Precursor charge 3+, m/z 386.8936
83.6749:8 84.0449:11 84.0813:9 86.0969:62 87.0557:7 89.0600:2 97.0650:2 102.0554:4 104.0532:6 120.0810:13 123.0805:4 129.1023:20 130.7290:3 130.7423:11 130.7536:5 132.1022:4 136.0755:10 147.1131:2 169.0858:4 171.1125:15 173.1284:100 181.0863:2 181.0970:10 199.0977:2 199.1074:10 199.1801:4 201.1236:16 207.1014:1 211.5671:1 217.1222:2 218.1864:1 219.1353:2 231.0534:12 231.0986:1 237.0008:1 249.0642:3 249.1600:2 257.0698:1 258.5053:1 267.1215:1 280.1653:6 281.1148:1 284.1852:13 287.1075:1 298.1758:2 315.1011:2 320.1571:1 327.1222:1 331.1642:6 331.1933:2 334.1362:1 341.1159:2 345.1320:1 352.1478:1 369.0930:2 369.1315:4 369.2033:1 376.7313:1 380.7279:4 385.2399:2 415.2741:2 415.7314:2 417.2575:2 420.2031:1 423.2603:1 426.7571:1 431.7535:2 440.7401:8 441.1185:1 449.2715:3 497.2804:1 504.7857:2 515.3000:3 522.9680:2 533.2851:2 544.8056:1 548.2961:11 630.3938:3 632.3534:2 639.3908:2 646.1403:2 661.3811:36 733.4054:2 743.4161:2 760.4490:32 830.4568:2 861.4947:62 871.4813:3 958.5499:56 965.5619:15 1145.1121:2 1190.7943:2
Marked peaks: 147.1131 y1+, 417.2575 y3+, 548.2961 y4+, 661.3811 y5+, 331.1933 y5++, 760.4490 y6+, 380.7279 y6++, 861.4947 y7+, 958.5499 y8+, 201.1236 b2+, 298.1758 b3+, 129.1023 y1-H2O+, 743.4161 y6-NH3+, 280.1653 b3-H2O+, 173.1284 a2+, 171.1125 int. PT-CO, 181.0970 int. PT-H2O, 199.1074 int. PT, 84.0813 imm. K-NH3, 86.0969 imm. L/I, 87.0557 imm. N, 104.0532 imm. M
Best candidate: SLPTVIMRNK (prob. 0.99)
PTMs: none
Elemental formula: C50H91N15O14S
Precursor mass error: -0.1 ppm
Intensity explained: 67%
Residues whose order the peaks leave open: S1-L2, R8-N9

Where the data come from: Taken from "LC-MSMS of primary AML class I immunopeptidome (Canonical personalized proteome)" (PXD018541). The analysed material came from Homo sapiens. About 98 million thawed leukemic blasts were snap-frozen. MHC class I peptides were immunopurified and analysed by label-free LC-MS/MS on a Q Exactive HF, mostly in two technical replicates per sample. Sample conditions: material: leukemic blasts; clinical group: acute myeloid leukemia; extract: MHC class I peptides. No protease step here; the peptides were measured undigested. Data acquired on Q Exactive HF.